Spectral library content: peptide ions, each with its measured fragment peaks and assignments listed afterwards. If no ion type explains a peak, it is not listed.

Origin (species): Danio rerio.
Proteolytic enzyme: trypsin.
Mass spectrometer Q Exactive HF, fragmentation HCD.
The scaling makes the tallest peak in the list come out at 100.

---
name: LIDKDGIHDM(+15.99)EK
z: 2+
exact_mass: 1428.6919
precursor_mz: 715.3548
peakList:
  129.103: 100  # y1-H2O
  147.113: 18  # y1
  199.181: 74  # a2
  227.176: 25  # b2
  342.207: 13  # b3
  423.191: 12  # y3
  538.218: 20  # y4
  544.755: 14  # y9(2+)
  570.272: 20  # y10-CH4SO(2+)
  585.320: 19  # b5
  593.264: 12  # y10-H2O(2+)
  602.272: 54  # y10(2+)
  611.278: 20  # y5-CH4SO
  658.820: 13  # y11(2+)
  675.276: 24  # y5
  683.353: 65  # p-CH4SO(2+)
  706.343: 19  # p-H2O(2+)
  755.420: 13  # b7
  845.379: 38  # y7
  960.408: 31  # y8
  1203.526: 40  # y10
Chance of being right: 0.99

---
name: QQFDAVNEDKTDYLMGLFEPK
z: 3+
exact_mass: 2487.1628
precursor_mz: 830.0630
peakList:
  120.081: 69  # imm(F)
  129.103: 100  # y1-H2O
  130.087: 11  # y1-NH3
  136.076: 39  # imm(Y)
  147.113: 22  # y1
  226.156: 12  # y2-H2O
  239.116: 15  # b2-H2O
  240.098: 35  # b2-NH3
  244.166: 68  # y2
  257.125: 11  # b2
  334.142: 10  # FDA internal
  355.200: 11  # y3-H2O
  390.202: 7  # LFE internal
  501.210: 9  # b4-H2O
  502.193: 24  # b4-NH3
  520.280: 11  # y4
  572.246: 9  # b5-H2O
  573.234: 15  # b5-NH3
  633.366: 8  # y5
  671.324: 10  # b6-H2O
  690.386: 38  # y6
  785.362: 7  # b7-H2O
  821.432: 57  # y7
  824.062: 25  # p-H2O(3+)
  900.433: 20  # y15(2+)
  914.412: 9  # b8-H2O
  934.514: 18  # y8
  949.973: 10  # y16(2+)
  950.475: 14  # y16(2+)+i
  985.479: 14  # y17(2+)
  1029.418: 8  # b9-H2O
  1042.995: 16  # y18(2+)
  1097.569: 18  # y9
  1107.528: 10  # y19-H2O(2+)
  1212.605: 15  # y10
  1313.650: 28  # y11
  1374.594: 12  # b12-NH3
Chance of being right: 0.99

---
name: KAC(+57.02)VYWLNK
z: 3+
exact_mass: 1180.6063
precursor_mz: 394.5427
peakList:
  129.102: 13  # y1-H2O
  130.087: 6  # y1-NH3
  136.076: 15  # imm(Y)
  147.113: 12  # y1
  159.092: 10  # imm(W)
  183.113: 5  # b2-NH3
  200.140: 26  # b2
  244.130: 100  # y2-NH3
  261.156: 4  # y2
  360.167: 4  # b3
  374.240: 3  # y3
  459.236: 4  # b4
  560.319: 5  # y4
Chance of being right: 0.99

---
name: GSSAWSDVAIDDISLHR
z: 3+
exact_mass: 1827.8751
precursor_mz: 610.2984
peakList:
  110.072: 22  # imm(H)
  117.066: 10  # a2
  145.061: 19  # b2
  159.091: 64  # imm(W)
  175.119: 32  # y1
  214.082: 50  # b3-H2O
  232.093: 8  # b3
  275.134: 8  # a4
  285.120: 33  # b4-H2O
  286.143: 8  # DVA internal
  302.135: 18  # SDV internal
  303.131: 8  # b4
  312.177: 18  # y2
  344.147: 13  # IDD internal
  370.706: 8  # y6(2+)
  373.171: 28  # SDVA internal
  389.146: 18  # WSD internal
  425.262: 12  # y3
  512.296: 49  # y4
  520.282: 19  # y9(2+)
  569.814: 11  # y10(2+)
  625.382: 24  # y5
  627.319: 12  # y11(2+)
  670.846: 38  # y12(2+)
  740.402: 40  # y6
  755.374: 17  # y13-NH3(2+)
  763.875: 24  # y13(2+)
  855.433: 100  # y7
  968.518: 65  # y8
  1039.555: 88  # y9
  1138.610: 14  # y10
  1253.649: 11  # y11
  1340.672: 11  # y12
Chance of being right: 0.99

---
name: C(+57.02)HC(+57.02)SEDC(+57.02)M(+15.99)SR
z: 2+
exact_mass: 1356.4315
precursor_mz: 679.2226
peakList:
  110.072: 11  # imm(H)
  133.043: 6  # a1
  158.093: 2  # y1-NH3
  175.119: 6  # y1
  245.123: 1  # y2-NH3
  262.151: 3  # y2
  270.101: 13  # a2
  280.087: 5  # b2-H2O
  298.097: 100  # b2
  409.185: 2  # y3
  430.134: 2  # a3
  440.117: 1  # b3-H2O
  458.129: 22  # b3
  505.219: 11  # y4-CH4SO
  545.161: 2  # b4
  567.209: 13  # y9-CH4SO(2+)
  569.217: 13  # y4
  590.200: 2  # y9-H2O(2+)
  599.210: 23  # y9(2+)
  620.247: 5  # y5-CH4SO
  647.225: 56  # p-CH4SO(2+)
  656.194: 2  # b5-H2O
  670.218: 24  # p-H2O(2+)
  670.714: 26  # p-NH3(2+)
  674.204: 3  # b5
  684.245: 7  # y5
  749.288: 4  # y6-CH4SO
  789.225: 7  # b6
  813.289: 7  # y6
  836.323: 27  # y7-CH4SO
  882.303: 3  # y7-H2O
  900.320: 29  # y7
  949.256: 2  # b7
  996.353: 63  # y8-CH4SO
  1042.340: 5  # y8-H2O
  1043.327: 5  # y8-NH3
  1060.352: 55  # y8
Chance of being right: 0.99